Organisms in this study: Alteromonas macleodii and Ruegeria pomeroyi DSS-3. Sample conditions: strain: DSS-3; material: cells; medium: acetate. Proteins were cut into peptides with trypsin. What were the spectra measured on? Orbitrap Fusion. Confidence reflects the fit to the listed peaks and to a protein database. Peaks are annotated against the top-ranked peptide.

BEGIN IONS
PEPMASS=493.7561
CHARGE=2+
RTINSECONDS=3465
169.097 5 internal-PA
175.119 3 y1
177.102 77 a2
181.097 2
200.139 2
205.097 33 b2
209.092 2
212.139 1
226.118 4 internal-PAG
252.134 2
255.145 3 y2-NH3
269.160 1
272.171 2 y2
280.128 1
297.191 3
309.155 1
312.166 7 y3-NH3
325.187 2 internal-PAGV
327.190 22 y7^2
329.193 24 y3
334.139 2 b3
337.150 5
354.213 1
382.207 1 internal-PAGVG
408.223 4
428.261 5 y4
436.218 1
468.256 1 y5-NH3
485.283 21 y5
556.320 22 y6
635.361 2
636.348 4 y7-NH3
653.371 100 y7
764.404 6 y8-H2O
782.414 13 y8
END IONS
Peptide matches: {"GFEPAGVGPR": "99%"}
Elemental formula: C44H67N13O13; Calculated monoisotopic mass: 985.4981 Da; Bond coverage: 8 of 9; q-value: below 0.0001; Taxon: Ruegeria pomeroyi